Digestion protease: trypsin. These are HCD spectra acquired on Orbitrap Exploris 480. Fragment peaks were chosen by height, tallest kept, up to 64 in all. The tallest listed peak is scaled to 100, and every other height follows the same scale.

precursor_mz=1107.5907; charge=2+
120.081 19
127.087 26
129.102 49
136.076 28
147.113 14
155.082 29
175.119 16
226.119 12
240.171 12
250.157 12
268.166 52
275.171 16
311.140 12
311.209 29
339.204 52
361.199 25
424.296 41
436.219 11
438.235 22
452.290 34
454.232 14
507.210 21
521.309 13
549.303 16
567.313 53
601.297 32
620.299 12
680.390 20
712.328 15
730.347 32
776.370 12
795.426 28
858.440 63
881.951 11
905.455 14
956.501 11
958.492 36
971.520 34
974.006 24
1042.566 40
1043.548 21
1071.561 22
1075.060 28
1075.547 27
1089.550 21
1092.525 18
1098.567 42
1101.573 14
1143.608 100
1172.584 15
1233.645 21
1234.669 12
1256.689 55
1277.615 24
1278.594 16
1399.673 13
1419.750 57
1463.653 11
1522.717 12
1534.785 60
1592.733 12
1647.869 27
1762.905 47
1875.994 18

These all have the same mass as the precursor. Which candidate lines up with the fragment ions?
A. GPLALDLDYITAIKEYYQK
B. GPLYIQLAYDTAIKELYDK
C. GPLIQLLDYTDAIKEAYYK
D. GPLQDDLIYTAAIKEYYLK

Option A, GPLALDLDYITAIKEYYQK.

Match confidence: high
Peak labels:
a2	127.087
y1-H2O	129.102
Imm-Y	136.076
y1	147.113
b2	155.082
a3	240.171
b3-H2O	250.157
b3	268.166
y2	275.171
a4	311.209
b4	339.204
a5	424.296
y3	438.235
b5	452.290
DLDY internal	507.210
b6-H2O	549.303
b6	567.313
y4	601.297
b7	680.390
y5-H2O	712.328
y5	730.347
b8	795.426
y6	858.440
y14^2	881.951
b9	958.492
y7	971.520
y16^2	974.006
y8	1042.566
b10	1071.561
precursor-H2O^2	1098.567
y9	1143.608
y10	1256.689
y11	1419.750
y12	1534.785
y13	1647.869
y14	1762.905
y15	1875.994